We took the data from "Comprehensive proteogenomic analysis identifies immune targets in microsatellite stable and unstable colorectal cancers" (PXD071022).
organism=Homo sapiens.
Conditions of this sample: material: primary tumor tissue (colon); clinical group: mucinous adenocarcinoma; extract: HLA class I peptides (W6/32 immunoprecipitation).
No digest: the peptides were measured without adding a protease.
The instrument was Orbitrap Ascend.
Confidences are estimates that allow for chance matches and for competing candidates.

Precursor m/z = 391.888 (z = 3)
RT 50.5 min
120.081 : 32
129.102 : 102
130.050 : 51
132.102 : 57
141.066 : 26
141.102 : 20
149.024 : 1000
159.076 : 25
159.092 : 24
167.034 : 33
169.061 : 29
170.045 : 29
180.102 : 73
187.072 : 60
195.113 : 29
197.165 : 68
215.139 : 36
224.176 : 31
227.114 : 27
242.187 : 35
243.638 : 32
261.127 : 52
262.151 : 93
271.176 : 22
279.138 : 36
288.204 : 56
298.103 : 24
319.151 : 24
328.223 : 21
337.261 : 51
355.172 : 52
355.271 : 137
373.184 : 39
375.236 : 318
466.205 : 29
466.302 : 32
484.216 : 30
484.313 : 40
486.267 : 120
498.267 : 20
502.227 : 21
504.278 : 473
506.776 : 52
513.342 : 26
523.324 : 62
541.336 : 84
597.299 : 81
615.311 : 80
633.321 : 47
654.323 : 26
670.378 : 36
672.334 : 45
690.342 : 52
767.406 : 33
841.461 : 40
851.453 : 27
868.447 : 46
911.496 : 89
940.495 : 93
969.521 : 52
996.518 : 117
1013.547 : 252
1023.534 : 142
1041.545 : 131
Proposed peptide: KLLEGEESRL (tentative); KLLEGEESRI (tentative)
I/L variants: identical fragment masses.
Measured neutral mass: 1172.642 Da
Assigned peaks, taking the likeliest candidate: y1 at 132.102 | y2 at 288.204 | y3 at 375.236 | y4 at 504.278 | y5 at 633.321 | y6 at 690.342 | b2 at 242.187 | b3 at 355.271 | b4 at 484.313 | b5 at 541.336 | b6 at 670.378 | y2-NH3 at 271.176 | y4-H2O at 486.267 | y4-H2O++ at 243.638 | y5-H2O at 615.311 | y6-H2O at 672.334 | b2-H2O at 224.176 | b3-H2O at 337.261 | b4-H2O at 466.302 | b5-H2O at 523.324 | b8-H2O at 868.447 | a5 at 513.342 | internal-ESR-H2O at 355.172 | internal-ESR at 373.184 | internal-EESR at 502.227